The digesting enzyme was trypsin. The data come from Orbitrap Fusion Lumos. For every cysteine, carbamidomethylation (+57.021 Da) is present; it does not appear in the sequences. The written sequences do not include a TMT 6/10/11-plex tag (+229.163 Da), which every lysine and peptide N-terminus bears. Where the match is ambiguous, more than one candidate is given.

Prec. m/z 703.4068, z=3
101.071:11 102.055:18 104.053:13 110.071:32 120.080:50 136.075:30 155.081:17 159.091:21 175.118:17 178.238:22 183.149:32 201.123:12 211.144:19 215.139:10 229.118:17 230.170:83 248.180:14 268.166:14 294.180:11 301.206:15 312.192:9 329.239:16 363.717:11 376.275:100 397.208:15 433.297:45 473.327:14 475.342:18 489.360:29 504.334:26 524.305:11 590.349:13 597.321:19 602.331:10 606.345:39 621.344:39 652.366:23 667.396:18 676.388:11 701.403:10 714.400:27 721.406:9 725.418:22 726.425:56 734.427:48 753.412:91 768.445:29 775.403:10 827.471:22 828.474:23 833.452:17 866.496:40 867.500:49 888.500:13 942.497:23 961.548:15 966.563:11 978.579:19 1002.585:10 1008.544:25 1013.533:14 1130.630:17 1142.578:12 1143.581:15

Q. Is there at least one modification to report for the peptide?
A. No modifications to list.

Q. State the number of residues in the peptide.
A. It contains 15 residues.

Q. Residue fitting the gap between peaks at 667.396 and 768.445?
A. For a gap of 101.049, the match is threonine (T), with residue mass 101.048.

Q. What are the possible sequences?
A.
1) VYEIPGLEPITYAGK | 99%

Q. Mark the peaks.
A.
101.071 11 unassigned
102.055 18 imm E
104.053 13 unassigned
110.071 32 unassigned
120.080 50 unassigned
136.075 30 imm Y
155.081 17 unassigned
159.091 21 unassigned
175.118 17 unassigned
178.238 22 unassigned
183.149 32 unassigned
201.123 12 unassigned
211.144 19 unassigned
215.139 10 unassigned
229.118 17 unassigned
230.170 83 whole tag
248.180 14 unassigned
268.166 14 int IPG
294.180 11 int PIT-H2O
301.206 15 unassigned
312.192 9 int PIT
329.239 16 b(1)
363.717 11 unassigned
376.275 100 y(1)
397.208 15 int EIPG
433.297 45 y(2)
473.327 14 unassigned
475.342 18 unassigned
489.360 29 unassigned
504.334 26 y(3)
524.305 11 unassigned
590.349 13 unassigned
597.321 19 unassigned
602.331 10 unassigned
606.345 39 unassigned
621.344 39 b(3)
652.366 23 unassigned
667.396 18 y(4)
676.388 11 unassigned
701.403 10 unassigned
714.400 27 unassigned
721.406 9 unassigned
725.418 22 unassigned
726.425 56 unassigned
734.427 48 b(4)
753.412 91 unassigned
768.445 29 y(5)
775.403 10 unassigned
827.471 22 unassigned
828.474 23 unassigned
833.452 17 unassigned
866.496 40 unassigned
867.500 49 unassigned
888.500 13 b(6)
942.497 23 unassigned
961.548 15 y(7)-NH3
966.563 11 unassigned
978.579 19 y(7)
1002.585 10 unassigned
1008.544 25 unassigned
1013.533 14 unassigned
1130.630 17 b(8)
1142.578 12 unassigned
1143.581 15 unassigned

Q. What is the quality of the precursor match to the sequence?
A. Error +0.7 ppm vs. calculated m/z 703.4063.